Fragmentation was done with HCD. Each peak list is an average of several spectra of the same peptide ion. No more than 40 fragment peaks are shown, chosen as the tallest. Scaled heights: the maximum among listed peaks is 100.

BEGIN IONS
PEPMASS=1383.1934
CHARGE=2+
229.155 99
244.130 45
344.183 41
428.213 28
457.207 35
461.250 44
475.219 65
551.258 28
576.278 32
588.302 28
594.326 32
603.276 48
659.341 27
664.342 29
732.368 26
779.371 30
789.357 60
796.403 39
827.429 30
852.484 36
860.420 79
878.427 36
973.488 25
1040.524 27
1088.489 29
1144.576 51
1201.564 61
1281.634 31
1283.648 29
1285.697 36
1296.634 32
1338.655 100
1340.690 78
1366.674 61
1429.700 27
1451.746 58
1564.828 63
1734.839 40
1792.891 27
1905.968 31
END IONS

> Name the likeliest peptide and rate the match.
Q(-17.03)YTVQWANNIIIGHGNIGAGVDWQK
Estimated confidence: 99%
Could also be: nothing close

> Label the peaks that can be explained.
457.207 b_4-H2O, 461.250 y_3, 475.219 b_4, 576.278 y_4, 603.276 b_5, 732.368 y_6, 789.357 b_6, 1088.489 b_9, 1144.576 y_11, 1201.564 b_10, 1281.634 y_12, 1296.634 b_11-H2O, 1338.655 y_13, 1451.746 y_14, 1564.828 y_15, 1792.891 b_16, 1905.968 b_17

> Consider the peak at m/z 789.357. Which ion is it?
You are looking at b_6 at m/z 789.357, which corresponds to the first 6 residues (QYTVQW), charge 1+.

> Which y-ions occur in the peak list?
y3, y4, y6, y11, y12, y13, y14 and y15.